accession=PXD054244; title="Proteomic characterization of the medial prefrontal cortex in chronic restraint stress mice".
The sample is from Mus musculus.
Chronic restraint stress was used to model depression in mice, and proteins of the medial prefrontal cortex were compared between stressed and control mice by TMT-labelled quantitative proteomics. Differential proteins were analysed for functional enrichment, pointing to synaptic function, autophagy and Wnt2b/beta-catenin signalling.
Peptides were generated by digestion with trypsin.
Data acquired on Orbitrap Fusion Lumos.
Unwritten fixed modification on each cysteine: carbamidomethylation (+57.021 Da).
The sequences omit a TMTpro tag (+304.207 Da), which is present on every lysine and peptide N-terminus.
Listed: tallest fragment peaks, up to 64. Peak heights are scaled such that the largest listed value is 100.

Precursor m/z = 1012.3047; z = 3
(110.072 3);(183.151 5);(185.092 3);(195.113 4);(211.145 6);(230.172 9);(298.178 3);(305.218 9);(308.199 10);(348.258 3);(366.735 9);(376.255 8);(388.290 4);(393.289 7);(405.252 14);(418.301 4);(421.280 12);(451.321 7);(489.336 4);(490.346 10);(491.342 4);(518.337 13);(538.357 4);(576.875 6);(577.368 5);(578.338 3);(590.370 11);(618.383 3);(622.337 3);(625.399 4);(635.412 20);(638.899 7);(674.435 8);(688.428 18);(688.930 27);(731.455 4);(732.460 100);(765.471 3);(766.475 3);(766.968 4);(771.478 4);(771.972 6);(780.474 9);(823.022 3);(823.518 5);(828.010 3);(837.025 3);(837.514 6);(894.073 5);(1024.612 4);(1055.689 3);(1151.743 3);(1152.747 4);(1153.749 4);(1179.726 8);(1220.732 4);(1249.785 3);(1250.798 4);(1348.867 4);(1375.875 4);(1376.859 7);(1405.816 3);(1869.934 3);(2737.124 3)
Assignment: ALEKEPVPSILPPPLIPPSK
P(correct): 99%
Modifications: only the fixed ones; Elemental formula: C125[13C]21H243N25[15N]6O36; Monoisotopic mass: 3033.8664 Da; Mass error: +8.5 ppm; Intensity explained: 73%; Bond coverage: 15 of 19; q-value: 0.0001; Protein match: Epidermal growth factor receptor substrate 15-like 1 (Eps15l1, Q60902); Protein's organism: Mus musculus
Ion assignments: y1 +K (451.321), y2 +S (538.357), y3 +P (635.412), y4 +P (732.460), y4++ (366.735), y7 +PLI (1055.689), y8 +P (1152.747), y8++ (576.875), y9 +P (1249.785), y9++ (625.399), b1 +A (376.255), b2 +L (489.336), b3 +E (618.383), b5 +KE (1179.726), b5++ (590.370), b6++ +P (638.899), b7 +V (1375.875), b7++ (688.428), b9++ +PS (780.474), b10++ +I (837.025), b9-H2O++ (771.478), b9-NH3++ (771.972), b10-H2O++ (828.010), a1 (348.258), a5 (1151.743), int(LP-CO) (183.151), int(PS) (185.092), int(PP) (195.113), int(LP) (211.145), int(PSI) (298.178), int(LPP) (308.199), int(LPPP) (405.252), int(PPPLI) (518.337), tag ion (305.218), b7++ M+1 (688.930), y8 M+1 (1153.749), y9 M+1 (1250.798)